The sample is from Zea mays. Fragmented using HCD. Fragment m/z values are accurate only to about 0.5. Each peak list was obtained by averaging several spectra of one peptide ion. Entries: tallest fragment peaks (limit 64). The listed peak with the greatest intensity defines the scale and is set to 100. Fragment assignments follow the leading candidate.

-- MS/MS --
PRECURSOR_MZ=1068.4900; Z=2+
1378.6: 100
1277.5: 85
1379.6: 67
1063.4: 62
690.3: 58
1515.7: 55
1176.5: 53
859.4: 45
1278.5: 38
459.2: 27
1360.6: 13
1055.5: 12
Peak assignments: 690.3 = y6; 1063.4 = y9 +EED; 1176.5 = y10 +I; 1277.5 = y11 +T; 1378.6 = y12 +T; 1515.7 = y13 +H; 859.4 = b8; 1360.6 = y12-18; 1055.5 = b10-18; 1278.5 = y11 M+1; 1379.6 = y12 M+1
Possible peptides: {"SALADYHTTIEEDEELSGR": "good"}
Monoisotopic mass: 2134.9655 Da
Intensity explained: 96%
Bonds covered: 6 of 18